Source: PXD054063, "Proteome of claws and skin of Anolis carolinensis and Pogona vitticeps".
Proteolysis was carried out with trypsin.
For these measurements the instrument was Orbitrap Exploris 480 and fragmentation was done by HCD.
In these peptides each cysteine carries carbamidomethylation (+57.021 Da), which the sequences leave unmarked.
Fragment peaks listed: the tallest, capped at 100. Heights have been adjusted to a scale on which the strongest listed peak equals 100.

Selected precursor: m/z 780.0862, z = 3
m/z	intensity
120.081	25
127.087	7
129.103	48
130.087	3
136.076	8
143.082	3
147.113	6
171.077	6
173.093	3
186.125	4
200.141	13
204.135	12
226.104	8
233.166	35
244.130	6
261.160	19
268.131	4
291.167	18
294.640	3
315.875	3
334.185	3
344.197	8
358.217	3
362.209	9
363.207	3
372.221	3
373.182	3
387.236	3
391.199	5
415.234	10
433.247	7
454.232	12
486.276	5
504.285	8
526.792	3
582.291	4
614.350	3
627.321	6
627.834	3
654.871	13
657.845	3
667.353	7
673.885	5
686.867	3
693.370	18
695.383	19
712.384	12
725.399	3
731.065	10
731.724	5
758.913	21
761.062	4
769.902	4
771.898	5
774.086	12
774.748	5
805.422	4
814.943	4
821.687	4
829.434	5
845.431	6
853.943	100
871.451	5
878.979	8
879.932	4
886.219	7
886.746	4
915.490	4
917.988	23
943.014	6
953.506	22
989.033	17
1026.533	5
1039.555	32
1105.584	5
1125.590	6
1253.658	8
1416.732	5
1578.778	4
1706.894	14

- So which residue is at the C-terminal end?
  Lysine (K)

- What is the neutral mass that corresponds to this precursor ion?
  Multiplying (m/z − 1.00728) by 3 gives a neutral mass of 2337.237 Da.

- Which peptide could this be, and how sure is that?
  FLTAAKPADDSVRVSVVQYSGK
Match probability: 99%

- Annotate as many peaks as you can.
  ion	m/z
Imm-F	120.081
y(1)-H2O	129.103
y(1)-NH3	130.087
Imm-Y	136.076
internal-AA	143.082
y(1)	147.113
internal-TA	173.093
y(2)-H2O	186.125
internal-AK	200.141
y(2)	204.135
a(2)	233.166
internal-TAA	244.130
b(2)	261.160
y(3)	291.167
b(3)-H2O	344.197
b(3)	362.209
internal-VQY	391.199
b(4)-H2O	415.234
b(4)	433.247
y(4)	454.232
b(5)-H2O	486.276
b(5)	504.285
y(5)	582.291
y(12)²⁺	654.871
b(13)²⁺	686.867
y(20)³⁺	693.370
y(13)²⁺	712.384
y(21)³⁺	731.065
y(14)²⁺	769.902
precursor-H2O³⁺	774.086
y(15)²⁺	805.422
y(16)-NH3²⁺	845.431
y(16)²⁺	853.943
b(17)²⁺	878.979
b(9)	915.490
y(17)²⁺	917.988
b(18)²⁺	943.014
y(18)²⁺	953.506
y(19)²⁺	989.033
y(20)²⁺	1039.555
y(16)	1706.894